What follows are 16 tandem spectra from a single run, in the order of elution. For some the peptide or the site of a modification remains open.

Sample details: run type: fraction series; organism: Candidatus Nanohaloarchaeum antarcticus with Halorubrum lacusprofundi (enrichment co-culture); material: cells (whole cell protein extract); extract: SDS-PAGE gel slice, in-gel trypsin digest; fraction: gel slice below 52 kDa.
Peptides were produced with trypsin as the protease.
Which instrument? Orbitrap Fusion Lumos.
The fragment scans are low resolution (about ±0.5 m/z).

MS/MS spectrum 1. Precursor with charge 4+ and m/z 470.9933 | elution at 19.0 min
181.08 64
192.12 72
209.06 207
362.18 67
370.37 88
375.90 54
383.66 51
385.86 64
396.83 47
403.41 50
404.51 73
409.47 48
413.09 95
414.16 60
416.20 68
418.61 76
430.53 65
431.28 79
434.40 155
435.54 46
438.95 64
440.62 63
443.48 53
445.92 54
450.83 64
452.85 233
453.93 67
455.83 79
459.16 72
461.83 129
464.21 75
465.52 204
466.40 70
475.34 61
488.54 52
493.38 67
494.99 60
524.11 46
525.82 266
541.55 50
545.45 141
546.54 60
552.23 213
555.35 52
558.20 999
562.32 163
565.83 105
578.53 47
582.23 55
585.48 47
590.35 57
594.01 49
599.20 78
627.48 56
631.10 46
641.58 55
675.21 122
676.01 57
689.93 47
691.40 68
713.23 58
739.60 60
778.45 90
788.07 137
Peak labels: 362.18 -> y3, 475.34 -> y4, 562.32 -> y5, 691.40 -> y6, 778.45 -> y7, 675.21 -> y12(2+), 788.07 -> y14(2+), 525.82 -> y14(3+), 558.20 -> y15(3+), 209.06 -> b2, 181.08 -> a2, 552.23 -> b10(2+) or y15-H2O(3+)
Suggested sequence: AHPPKAEKDQSESINTK with an M+1 precursor (99%)
Mods: none
Theoretical neutral mass: 1878.9436 Da

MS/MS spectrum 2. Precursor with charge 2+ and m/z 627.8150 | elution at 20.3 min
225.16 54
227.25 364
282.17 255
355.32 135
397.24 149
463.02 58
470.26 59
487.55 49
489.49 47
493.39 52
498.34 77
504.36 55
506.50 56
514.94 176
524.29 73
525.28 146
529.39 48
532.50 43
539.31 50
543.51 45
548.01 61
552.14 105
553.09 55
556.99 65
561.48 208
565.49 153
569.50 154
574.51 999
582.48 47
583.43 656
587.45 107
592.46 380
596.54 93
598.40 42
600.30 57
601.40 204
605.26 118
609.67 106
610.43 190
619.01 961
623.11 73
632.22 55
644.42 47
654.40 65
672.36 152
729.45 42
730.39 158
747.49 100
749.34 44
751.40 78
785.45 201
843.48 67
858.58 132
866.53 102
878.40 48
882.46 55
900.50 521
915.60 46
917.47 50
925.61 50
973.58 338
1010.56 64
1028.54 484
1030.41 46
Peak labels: 227.25 -> y2, 355.32 -> y3, 470.26 -> y4, 583.43 -> y5, 730.39 -> y6, 858.58 -> y7, 973.58 -> y8, 282.17 -> b2, 397.24 -> b3, 525.28 -> b4, 672.36 -> b5, 785.45 -> b6, 900.50 -> b7, 1028.54 -> b8, 514.94 -> b8(2+), 654.40 -> b5-H2O, 882.46 -> b7-H2O, 1010.56 -> b8-H2O, 644.42 -> a5, 619.01 -> prec-H2O(2+)
Suggested sequence: [Carbamidomethyl]-SHDKFLDKHA (45%) / SH[Carbamidomethyl]DKFLDKHA (25%)
The peaks do not settle the modification site.

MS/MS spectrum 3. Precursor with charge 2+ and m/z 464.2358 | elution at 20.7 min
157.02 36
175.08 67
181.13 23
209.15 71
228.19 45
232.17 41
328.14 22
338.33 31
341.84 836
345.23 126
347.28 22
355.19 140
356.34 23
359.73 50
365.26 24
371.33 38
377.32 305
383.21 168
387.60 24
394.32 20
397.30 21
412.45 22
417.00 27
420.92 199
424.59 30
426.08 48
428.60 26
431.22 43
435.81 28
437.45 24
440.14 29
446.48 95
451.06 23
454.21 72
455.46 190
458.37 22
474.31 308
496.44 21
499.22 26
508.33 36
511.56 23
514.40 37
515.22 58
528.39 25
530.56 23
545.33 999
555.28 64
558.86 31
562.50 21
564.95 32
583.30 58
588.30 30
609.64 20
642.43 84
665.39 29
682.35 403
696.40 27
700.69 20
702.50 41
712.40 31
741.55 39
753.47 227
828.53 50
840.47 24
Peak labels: 232.17 -> y2, 345.23 -> y3, 474.31 -> y4, 545.33 -> y5, 682.35 -> y6, 341.84 -> y6(2+), 753.47 -> y7, 840.47 -> y8, 420.92 -> y8(2+), 383.21 -> b4, 454.21 -> b5, 583.30 -> b6, 696.40 -> b7, 665.39 -> y6-NH3, 228.19 -> b3-H2O, 365.26 -> b4-H2O, 355.19 -> a4, 555.28 -> a6, 377.32 -> y7(2+) or b8(2+), 455.46 -> prec-H2O(2+)
Suggested sequence: SSAHAELGR (99%)
Mods: none
Theoretical neutral mass: 926.4570 Da

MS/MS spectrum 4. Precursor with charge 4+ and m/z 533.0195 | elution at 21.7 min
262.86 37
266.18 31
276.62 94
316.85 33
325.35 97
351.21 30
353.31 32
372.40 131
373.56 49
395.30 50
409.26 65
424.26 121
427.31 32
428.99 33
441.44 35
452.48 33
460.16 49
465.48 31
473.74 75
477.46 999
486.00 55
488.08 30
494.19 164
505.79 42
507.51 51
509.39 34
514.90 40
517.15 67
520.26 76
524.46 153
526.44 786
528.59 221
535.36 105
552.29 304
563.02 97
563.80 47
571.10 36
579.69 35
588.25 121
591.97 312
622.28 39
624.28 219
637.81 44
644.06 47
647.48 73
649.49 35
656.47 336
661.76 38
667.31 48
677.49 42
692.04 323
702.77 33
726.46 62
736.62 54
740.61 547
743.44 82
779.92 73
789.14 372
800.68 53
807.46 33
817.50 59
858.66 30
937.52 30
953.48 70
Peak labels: 460.16 -> y3, 743.44 -> y6, 372.40 -> y6(2+), 953.48 -> y8, 477.46 -> y8(2+), 591.97 -> y11(2+), 656.47 -> y12(2+), 692.04 -> y13(2+), 740.61 -> y14(2+), 494.19 -> y14(3+), 789.14 -> y15(2+), 526.44 -> y15(3+), 424.26 -> b4, 552.29 -> b5, 276.62 -> b5(2+), 649.49 -> b6, 325.35 -> b6(2+), 817.50 -> b8, 588.25 -> b12(2+), 524.46 -> a5, 563.02 -> y10(2+) or y16-H2O(3+), 528.59 -> prec-H2O(4+)
Suggested sequence: KASHQPPAEGGDPIPADRER with an M+1 precursor (99%)
Mods: none
Theoretical neutral mass: 2127.0457 Da

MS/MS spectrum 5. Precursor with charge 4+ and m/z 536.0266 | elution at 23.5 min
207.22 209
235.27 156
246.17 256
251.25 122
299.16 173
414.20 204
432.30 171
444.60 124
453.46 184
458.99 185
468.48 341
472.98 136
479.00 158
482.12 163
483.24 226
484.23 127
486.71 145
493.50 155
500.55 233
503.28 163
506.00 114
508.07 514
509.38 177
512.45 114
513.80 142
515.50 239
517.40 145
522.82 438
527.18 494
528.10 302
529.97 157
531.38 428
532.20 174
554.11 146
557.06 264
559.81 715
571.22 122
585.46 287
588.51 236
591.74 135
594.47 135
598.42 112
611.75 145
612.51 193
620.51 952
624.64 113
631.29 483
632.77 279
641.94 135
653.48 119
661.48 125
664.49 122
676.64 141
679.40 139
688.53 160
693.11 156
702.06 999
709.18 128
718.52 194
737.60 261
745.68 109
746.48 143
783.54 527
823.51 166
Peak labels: 246.17 -> y2, 432.30 -> y4, 531.38 -> y5, 585.46 -> y12(2+), 641.94 -> y13(2+), 631.29 -> y18(3+), 251.25 -> b2, 515.50 -> b9(2+), 709.18 -> b14(2+), 557.06 -> y11(2+) or b10-H2O(2+), 532.20 -> y5+i
Suggested sequence: LHKLDDHLGTASAGH[Carbamidomethyl]VADAR (45%) / LHKLDDH[Carbamidomethyl]LGTASAGHVADAR (10%)
The peaks do not settle the modification site.

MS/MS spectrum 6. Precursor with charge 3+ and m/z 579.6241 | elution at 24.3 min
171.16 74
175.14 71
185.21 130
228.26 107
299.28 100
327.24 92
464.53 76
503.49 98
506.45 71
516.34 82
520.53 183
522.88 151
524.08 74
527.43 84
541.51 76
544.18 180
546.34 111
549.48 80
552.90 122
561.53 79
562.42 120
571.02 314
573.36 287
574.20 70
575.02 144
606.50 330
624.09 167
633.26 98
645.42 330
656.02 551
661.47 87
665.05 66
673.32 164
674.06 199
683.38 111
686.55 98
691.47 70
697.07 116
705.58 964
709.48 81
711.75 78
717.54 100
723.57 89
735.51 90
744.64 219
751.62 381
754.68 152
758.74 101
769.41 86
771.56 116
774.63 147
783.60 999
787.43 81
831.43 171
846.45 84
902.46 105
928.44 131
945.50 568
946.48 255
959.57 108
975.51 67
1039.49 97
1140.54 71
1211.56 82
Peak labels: 175.14 -> y1, 787.43 -> y6, 902.46 -> y7, 1039.49 -> y8, 520.53 -> y8(2+), 1140.54 -> y9, 571.02 -> y9(2+), 1211.56 -> y10, 606.50 -> y10(2+), 656.02 -> y11(2+), 705.58 -> y12(2+), 754.68 -> y13(2+), 783.60 -> y14(2+), 522.88 -> y14(3+), 171.16 -> b2, 228.26 -> b3, 327.24 -> b4, 769.41 -> y6-H2O, 503.49 -> y4 or y13(3+), 573.36 -> prec-H2O(3+)
Suggested sequence: GIGVVVATHDM[Oxidation]HQAER with an M+1 precursor (98%)
Mods: oxidation on M11
Theoretical neutral mass: 1734.8472 Da

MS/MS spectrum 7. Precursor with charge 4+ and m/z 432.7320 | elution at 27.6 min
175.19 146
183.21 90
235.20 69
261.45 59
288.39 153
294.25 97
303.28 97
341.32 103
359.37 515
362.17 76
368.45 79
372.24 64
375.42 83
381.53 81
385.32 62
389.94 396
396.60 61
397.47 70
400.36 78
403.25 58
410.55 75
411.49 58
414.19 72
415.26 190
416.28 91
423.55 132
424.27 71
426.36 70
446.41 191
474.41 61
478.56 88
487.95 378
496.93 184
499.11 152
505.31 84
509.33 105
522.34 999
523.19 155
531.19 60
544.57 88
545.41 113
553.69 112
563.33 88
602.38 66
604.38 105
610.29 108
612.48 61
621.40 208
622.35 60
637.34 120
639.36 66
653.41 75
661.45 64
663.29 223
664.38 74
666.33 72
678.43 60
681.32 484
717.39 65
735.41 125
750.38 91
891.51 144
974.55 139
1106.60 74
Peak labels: 175.19 -> y1, 288.39 -> y2, 359.37 -> y3, 522.34 -> y4, 621.40 -> y5, 735.41 -> y6, 368.45 -> y6(2+), 678.43 -> y12(2+), 235.20 -> b2, 372.24 -> b3, 509.33 -> b4, 610.29 -> b5, 681.32 -> b6, 389.94 -> b7(2+), 891.51 -> b8, 446.41 -> b8(2+), 496.93 -> b9(2+), 1106.60 -> b10, 553.69 -> b10(2+), 505.31 -> y4-NH3, 604.38 -> y5-NH3, 717.39 -> y6-H2O, 663.29 -> b6-H2O, 974.55 -> b9-H2O, 487.95 -> b9-H2O(2+), 653.41 -> a6, 341.32 -> b6(2+) or y3-H2O, 523.19 -> y4+i, 622.35 -> y5+i, 664.38 -> b6-H2O+i
Suggested sequence: AYHHTAPITNVYAIR with an M+1 precursor (99%)
Mods: none
Theoretical neutral mass: 1725.8951 Da

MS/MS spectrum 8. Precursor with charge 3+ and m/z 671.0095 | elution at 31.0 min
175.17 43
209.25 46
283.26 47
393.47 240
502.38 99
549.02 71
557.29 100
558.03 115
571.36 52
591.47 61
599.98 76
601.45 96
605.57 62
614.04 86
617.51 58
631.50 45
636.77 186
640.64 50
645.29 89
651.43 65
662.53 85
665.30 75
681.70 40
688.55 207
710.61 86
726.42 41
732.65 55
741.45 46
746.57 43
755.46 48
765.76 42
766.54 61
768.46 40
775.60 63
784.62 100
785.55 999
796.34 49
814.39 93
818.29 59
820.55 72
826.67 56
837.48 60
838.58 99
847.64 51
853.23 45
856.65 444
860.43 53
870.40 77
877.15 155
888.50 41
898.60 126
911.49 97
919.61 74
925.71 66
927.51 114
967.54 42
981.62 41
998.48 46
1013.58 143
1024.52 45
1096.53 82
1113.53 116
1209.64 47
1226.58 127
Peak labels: 175.17 -> y1, 502.38 -> y4, 601.45 -> y5, 688.55 -> y6, 785.55 -> y7, 393.47 -> y7(2+), 898.60 -> y8, 1013.58 -> y9, 710.61 -> y12(2+), 856.65 -> y14(2+), 870.40 -> b6, 998.48 -> b7, 1113.53 -> b8, 557.29 -> b8(2+), 1226.58 -> b9, 614.04 -> b9(2+), 662.53 -> b10(2+), 768.46 -> y7-NH3, 283.26 -> b2-NH3, 1096.53 -> b8-NH3, 1209.64 -> b9-NH3
Suggested sequence: NK[Carbamidomethyl]YEYDKDIPSVVLDR (40%) / [Carbamidomethyl]-NKYEYDKDIPSVVLDR (30%)
The peaks do not settle the modification site.

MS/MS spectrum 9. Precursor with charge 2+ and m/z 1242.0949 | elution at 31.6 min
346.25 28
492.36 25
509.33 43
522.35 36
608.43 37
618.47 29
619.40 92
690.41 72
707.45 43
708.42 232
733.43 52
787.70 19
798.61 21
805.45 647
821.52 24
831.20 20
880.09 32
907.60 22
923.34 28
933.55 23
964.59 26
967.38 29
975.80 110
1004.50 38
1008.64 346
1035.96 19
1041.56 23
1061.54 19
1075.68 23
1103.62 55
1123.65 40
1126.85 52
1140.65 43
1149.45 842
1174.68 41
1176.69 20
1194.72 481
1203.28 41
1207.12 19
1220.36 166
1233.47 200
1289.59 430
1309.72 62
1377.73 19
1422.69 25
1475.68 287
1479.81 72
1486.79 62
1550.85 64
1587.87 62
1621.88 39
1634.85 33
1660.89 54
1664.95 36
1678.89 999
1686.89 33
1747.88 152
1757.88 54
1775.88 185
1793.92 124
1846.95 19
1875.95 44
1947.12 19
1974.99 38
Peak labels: 346.25 -> y4, 509.33 -> y5, 608.43 -> y6, 707.45 -> y7, 907.60 -> y9, 1008.64 -> y10, 1123.65 -> y11, 1194.72 -> y12, 1309.72 -> y13, 1422.69 -> y14, 1479.81 -> y15, 1550.85 -> y16, 1621.88 -> y17, 1678.89 -> y18, 1793.92 -> y19, 975.80 -> y20(2+), 1075.68 -> y22(2+), 1149.45 -> y23(2+), 805.45 -> b7, 933.55 -> b9, 1004.50 -> b10, 1061.54 -> b11, 1174.68 -> b12, 1289.59 -> b13, 1475.68 -> b15, 1875.95 -> b19, 1974.99 -> b20, 492.36 -> y5-NH3, 1176.69 -> y12-H2O, 1775.88 -> y19-H2O, 1233.47 -> prec-H2O(2+)
Suggested sequence: ADFAERN[Deamidated]GAAGIDADTTVVVYGGGR (99%)
Mods: deamidation on N7
Theoretical neutral mass: 2482.1724 Da

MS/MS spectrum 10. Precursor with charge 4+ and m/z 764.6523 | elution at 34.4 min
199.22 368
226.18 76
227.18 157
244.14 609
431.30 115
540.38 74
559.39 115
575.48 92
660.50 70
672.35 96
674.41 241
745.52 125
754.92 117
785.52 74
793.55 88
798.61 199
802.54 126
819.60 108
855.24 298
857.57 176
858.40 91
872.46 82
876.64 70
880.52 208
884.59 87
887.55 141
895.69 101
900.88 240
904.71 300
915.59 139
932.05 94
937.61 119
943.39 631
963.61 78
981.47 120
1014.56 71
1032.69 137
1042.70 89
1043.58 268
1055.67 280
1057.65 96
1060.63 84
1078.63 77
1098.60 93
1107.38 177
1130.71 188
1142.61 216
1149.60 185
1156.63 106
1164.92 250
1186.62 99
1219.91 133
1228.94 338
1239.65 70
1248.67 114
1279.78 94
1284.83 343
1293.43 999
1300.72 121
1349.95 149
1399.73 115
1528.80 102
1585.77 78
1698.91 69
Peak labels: 244.14 -> y2, 674.41 -> y6, 802.54 -> y7, 915.59 -> y8, 1043.58 -> y9, 1130.71 -> y10, 1300.72 -> y12, 1528.80 -> y14, 1228.94 -> y22(2+), 819.60 -> y22(3+), 900.88 -> y24(3+), 227.18 -> b2, 943.39 -> b8, 963.61 -> b17(2+), 226.18 -> y2-H2O, 559.39 -> y5-H2O, 785.52 -> y7-NH3, 199.22 -> a2
Suggested sequence: LIEQ[Deamidated]DETIRPETTVEGLSQLKPAFDPK (25%) / LIEQDETIRPETTVEGLSQLKPAFDPK with an M+1 precursor (25%) / LIEQDETIR[Deamidated]PETTVEGLSQLKPAFDPK (10%)

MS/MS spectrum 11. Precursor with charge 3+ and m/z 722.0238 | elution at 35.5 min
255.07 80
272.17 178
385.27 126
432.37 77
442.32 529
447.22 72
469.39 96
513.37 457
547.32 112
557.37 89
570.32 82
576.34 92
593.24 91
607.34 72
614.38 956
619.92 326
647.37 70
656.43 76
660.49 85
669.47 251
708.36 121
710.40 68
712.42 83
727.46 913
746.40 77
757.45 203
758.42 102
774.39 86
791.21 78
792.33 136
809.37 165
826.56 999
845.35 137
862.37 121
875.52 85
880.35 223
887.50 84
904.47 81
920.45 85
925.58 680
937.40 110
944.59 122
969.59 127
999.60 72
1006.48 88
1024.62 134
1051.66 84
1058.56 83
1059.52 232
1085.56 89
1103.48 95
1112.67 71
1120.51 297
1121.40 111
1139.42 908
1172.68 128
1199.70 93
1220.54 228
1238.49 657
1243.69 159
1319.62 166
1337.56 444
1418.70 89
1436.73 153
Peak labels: 272.17 -> y2, 385.27 -> y3, 442.32 -> y4, 513.37 -> y5, 614.38 -> y6, 727.46 -> y7, 826.56 -> y8, 925.58 -> y9, 1024.62 -> y10, 593.24 -> b5, 708.36 -> b6, 809.37 -> b7, 880.35 -> b8, 937.40 -> b9, 469.39 -> b9(2+), 1139.42 -> b11, 1238.49 -> b12, 619.92 -> b12(2+), 1337.56 -> b13, 669.47 -> b13(2+), 1436.73 -> b14, 447.22 -> b4-NH3, 791.21 -> b7-H2O, 792.33 -> b7-NH3, 862.37 -> b8-H2O, 660.49 -> b13-H2O(2+), 570.32 -> y11(2+) or b11(2+)
Suggested sequence: QGDYEDTAGSDVVVITAGIPR with an M+1 precursor (99%)
Mods: none
Theoretical neutral mass: 2162.0491 Da

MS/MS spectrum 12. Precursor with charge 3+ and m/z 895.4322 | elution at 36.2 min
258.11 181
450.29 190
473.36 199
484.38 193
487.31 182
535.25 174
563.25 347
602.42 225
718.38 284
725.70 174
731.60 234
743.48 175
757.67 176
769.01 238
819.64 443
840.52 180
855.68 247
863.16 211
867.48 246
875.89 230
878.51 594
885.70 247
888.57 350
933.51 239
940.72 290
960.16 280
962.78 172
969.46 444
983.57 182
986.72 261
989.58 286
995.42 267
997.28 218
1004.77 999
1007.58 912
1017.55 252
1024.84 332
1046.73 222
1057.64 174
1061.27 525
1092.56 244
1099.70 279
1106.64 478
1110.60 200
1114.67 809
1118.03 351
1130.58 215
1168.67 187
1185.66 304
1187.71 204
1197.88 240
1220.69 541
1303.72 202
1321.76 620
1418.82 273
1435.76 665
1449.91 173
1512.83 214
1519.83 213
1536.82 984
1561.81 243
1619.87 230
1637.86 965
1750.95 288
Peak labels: 473.36 -> y4, 602.42 -> y5, 731.60 -> y6, 878.51 -> y7, 1007.58 -> y8, 1106.64 -> y9, 1220.69 -> y10, 1321.76 -> y11, 1435.76 -> y12, 718.38 -> y12(2+), 1536.82 -> y13, 769.01 -> y13(2+), 1637.86 -> y14, 819.64 -> y14(2+), 1750.95 -> y15, 875.89 -> y15(2+), 940.72 -> y16(2+), 969.46 -> y17(2+), 1004.77 -> y18(2+), 1061.27 -> y19(2+), 1118.03 -> y20(2+), 1197.88 -> y21(2+), 450.29 -> b4, 563.25 -> b5, 933.51 -> b9, 989.58 -> y8-H2O, 1303.72 -> y11-H2O, 1519.83 -> y13-NH3, 1619.87 -> y14-H2O, 960.16 -> y17-H2O(2+), 535.25 -> a5
Suggested sequence: TGMC[Carbamidomethyl]LIAGEITTNTNVEFEEVARK with an M+1 precursor (75%) / TGMC[Carbamidomethyl]LIAGEITTN[Deamidated]TNVEFEEVARK (15%)
Either deamidation, or the instrument picked a heavier isotope.

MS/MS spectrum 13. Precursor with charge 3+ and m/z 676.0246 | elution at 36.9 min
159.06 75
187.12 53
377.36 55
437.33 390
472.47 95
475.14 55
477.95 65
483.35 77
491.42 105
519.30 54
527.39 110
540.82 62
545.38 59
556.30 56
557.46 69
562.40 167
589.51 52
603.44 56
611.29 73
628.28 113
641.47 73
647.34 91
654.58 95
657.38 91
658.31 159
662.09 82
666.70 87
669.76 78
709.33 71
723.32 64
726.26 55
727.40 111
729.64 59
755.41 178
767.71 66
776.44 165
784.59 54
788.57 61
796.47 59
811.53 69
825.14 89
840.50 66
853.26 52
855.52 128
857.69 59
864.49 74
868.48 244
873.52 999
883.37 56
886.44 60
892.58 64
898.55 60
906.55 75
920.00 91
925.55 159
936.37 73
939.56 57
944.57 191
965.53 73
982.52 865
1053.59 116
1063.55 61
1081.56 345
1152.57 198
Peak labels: 377.36 -> y3, 491.42 -> y4, 562.40 -> y5, 776.44 -> y7, 873.52 -> y8, 437.33 -> y8(2+), 944.57 -> y9, 556.30 -> b5, 755.41 -> b7, 868.48 -> b8, 925.55 -> b9, 982.52 -> b10, 1081.56 -> b11, 1152.57 -> b12, 825.14 -> b17(2+), 545.38 -> y5-NH3, 657.38 -> y6-H2O, 658.31 -> y6-NH3, 855.52 -> y8-H2O, 965.53 -> b10-NH3, 1063.55 -> b11-H2O, 187.12 -> a2, 727.40 -> a7, 840.50 -> a8, 1053.59 -> a11
Suggested sequence: DVFGHAQLGGVAPTLANMVK with an M+1 precursor (99%)
Mods: none
Theoretical neutral mass: 2024.0513 Da

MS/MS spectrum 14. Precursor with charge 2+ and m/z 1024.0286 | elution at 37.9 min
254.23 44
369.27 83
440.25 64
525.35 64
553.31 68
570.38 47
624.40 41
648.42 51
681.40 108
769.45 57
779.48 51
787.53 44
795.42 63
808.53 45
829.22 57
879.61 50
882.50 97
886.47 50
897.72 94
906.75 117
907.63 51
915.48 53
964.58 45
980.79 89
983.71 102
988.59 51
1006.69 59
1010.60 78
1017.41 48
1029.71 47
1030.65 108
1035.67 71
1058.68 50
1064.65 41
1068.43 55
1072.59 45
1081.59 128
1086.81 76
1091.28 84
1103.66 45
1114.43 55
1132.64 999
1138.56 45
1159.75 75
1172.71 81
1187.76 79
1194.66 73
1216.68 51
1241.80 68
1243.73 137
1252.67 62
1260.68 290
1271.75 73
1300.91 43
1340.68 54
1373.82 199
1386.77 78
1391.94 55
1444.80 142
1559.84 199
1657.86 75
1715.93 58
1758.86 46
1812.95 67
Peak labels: 1035.67 -> y8, 1132.64 -> y9, 1260.68 -> y10, 1373.82 -> y11, 1444.80 -> y12, 1559.84 -> y13, 1715.93 -> y15, 1812.95 -> y16, 988.59 -> y17(2+), 915.48 -> b9, 1243.73 -> y10-NH3, 769.45 -> b8-H2O, 1386.77 -> a13
Suggested sequence: AYPGVDALQPETD[Carbamidomethyl]VVFLR (45%) / AYPGVDALQPE[Carbamidomethyl]TDVVFLR (20%)
The peaks do not settle the modification site.

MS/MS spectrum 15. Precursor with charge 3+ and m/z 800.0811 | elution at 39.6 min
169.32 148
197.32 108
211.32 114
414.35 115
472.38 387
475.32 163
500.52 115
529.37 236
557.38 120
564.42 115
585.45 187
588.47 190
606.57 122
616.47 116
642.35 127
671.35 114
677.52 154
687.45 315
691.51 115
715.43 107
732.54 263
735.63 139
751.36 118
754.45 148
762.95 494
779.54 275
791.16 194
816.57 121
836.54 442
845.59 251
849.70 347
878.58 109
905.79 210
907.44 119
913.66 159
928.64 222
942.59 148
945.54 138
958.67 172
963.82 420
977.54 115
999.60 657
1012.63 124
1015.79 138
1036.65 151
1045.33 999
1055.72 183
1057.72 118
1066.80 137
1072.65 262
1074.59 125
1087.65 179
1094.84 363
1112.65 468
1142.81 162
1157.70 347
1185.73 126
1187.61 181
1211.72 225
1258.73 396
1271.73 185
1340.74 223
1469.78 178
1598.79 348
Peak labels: 472.38 -> y4, 585.45 -> y5, 779.54 -> y6, 836.54 -> y7, 999.60 -> y8, 500.52 -> y8(2+), 1112.65 -> y9, 1211.72 -> y10, 606.57 -> y10(2+), 1340.74 -> y11, 671.35 -> y11(2+), 1469.78 -> y12, 735.63 -> y12(2+), 1598.79 -> y13, 849.70 -> y14(2+), 963.82 -> y16(2+), 1045.33 -> y17(2+), 1094.84 -> y18(2+), 211.32 -> b2, 588.47 -> b5, 1187.61 -> b10, 907.44 -> b15(2+), 1012.63 -> b17(2+), 791.16 -> y13-H2O(2+)
Suggested sequence: IPVYDLVEEEVIYGH[Carbamidomethyl]LPAER (65%) / IPVYDLVEEEVIYGHLPAE[Carbamidomethyl]R (10%)
The peaks do not settle the modification site.

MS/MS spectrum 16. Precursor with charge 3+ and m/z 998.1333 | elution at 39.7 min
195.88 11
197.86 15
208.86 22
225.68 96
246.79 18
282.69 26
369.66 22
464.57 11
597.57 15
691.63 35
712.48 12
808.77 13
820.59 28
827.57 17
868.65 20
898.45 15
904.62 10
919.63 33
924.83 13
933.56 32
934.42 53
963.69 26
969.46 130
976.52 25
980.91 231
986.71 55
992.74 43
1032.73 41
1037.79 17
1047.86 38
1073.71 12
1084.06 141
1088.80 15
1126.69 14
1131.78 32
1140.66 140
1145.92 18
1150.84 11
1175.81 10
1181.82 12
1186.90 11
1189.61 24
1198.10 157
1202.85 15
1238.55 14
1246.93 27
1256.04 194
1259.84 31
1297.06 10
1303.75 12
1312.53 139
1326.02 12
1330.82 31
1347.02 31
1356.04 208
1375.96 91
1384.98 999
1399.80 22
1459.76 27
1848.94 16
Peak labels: 691.63 -> y6, 820.59 -> y7, 919.63 -> y8, 1032.73 -> y9, 1131.78 -> y10, 1202.85 -> y11, 1259.84 -> y12, 1330.82 -> y13, 1459.76 -> y14, 933.56 -> y17(2+), 1047.86 -> y19(2+), 1140.66 -> y21(2+), 1198.10 -> y22(2+), 1256.04 -> y23(2+), 1312.53 -> y24(2+), 1356.04 -> y25(2+), 712.48 -> b7, 1126.69 -> b11, 980.91 -> b19(2+), 1246.93 -> y23-H2O(2+), 1347.02 -> y25-H2O(2+)
Suggested sequence: SHGSLDDDAVESYREAGAVLVEAMNEAR with an M+1 precursor (99%)
Mods: none
Theoretical neutral mass: 2990.3676 Da